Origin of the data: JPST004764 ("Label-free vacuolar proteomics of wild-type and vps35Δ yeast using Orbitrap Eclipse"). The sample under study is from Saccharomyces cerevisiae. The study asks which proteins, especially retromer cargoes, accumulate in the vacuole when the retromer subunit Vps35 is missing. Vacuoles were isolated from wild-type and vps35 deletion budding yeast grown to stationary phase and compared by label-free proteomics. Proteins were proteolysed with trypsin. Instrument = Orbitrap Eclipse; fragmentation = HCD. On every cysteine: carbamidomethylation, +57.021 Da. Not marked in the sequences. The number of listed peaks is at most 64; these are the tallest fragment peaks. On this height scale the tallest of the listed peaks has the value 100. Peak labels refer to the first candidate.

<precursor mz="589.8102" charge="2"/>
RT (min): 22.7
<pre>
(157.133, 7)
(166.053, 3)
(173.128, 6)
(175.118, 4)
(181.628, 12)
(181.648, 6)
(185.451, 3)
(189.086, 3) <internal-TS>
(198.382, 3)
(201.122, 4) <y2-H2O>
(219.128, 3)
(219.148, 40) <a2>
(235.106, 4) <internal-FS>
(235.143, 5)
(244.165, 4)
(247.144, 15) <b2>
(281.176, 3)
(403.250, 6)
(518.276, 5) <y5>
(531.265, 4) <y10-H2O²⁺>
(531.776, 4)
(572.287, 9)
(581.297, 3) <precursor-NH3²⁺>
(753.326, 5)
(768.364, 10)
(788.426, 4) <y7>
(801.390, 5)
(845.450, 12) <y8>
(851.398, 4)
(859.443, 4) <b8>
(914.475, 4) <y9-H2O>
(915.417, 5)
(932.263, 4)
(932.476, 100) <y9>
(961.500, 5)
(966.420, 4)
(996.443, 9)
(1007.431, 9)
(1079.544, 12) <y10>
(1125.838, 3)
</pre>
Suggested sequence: VFSGNRPTTSI, very high, 99%
Formula: C51H83N15O17; Monoisotopic mass: 1177.6091 Da; Backbone bonds with an ion: 6 of 10; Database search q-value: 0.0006; Protein match: Glucose-6-phosphate isomerase (PGI1, P12709); Residues: 468-478; Observed mass: 1177.606 Da; Termini: one end was not made by the enzyme; Order not shown by the fragments: N5-R6, P7-T8, T9-I11